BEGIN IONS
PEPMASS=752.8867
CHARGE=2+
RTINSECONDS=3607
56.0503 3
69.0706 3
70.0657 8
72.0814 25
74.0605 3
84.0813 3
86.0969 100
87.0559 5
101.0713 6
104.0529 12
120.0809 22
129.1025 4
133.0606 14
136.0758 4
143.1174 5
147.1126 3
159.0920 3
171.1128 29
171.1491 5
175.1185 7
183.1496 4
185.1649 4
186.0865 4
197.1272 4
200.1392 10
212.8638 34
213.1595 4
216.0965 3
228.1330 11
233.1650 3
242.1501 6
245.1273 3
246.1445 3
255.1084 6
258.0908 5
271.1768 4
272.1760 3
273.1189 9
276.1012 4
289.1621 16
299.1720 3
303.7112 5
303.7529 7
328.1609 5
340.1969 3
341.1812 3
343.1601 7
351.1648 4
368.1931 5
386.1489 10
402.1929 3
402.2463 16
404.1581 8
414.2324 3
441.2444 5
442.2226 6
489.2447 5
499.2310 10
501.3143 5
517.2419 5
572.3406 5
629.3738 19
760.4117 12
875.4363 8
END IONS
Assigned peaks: 72.0814 (immonium V), 86.0969 (immonium L/I), 104.0529 (immonium M), 143.1174 (a2), 171.1128 (b2), 175.1185 (y1), 185.1649 (int(VL-CO)), 186.0865 (int(GAG)), 213.1595 (int(VL)), 216.0965 (int(AGS)), 228.1330 (int(GAV)), 242.1501 (b3), 258.0908 (int(GSM-H2O)), 271.1768 (a4), 273.1189 (int(GAGS)), 276.1012 (int(GSM)), 289.1621 (y3), 299.1720 (b4), 368.1931 (b5-H2O), 402.2463 (y4), 499.2310 (b6-H2O), 501.3143 (y5), 517.2419 (b6), 629.3738 (y7), 760.4117 (y8), 875.4363 (y9)
Top hit: IGAGSMIDMGAVLGGR (99%)
Mass error: +3.4 ppm
Share of listed intensity explained: 59%
Cleavages seen: 11 of 15
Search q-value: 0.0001
Measured neutral mass: 1503.759 Da

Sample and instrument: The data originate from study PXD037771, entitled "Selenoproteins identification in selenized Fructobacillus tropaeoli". Organism: Fructobacillus tropaeoli. Experimental condition: strain: CRL 2034; material: cell-free extract; medium: MRSf; time: 24 h growth; extract: size-exclusion chromatography selenium peak fraction, trypsin digest. Protease used: trypsin. Tandem mass spectra were obtained on Q Exactive HF by means of HCD fragmentation.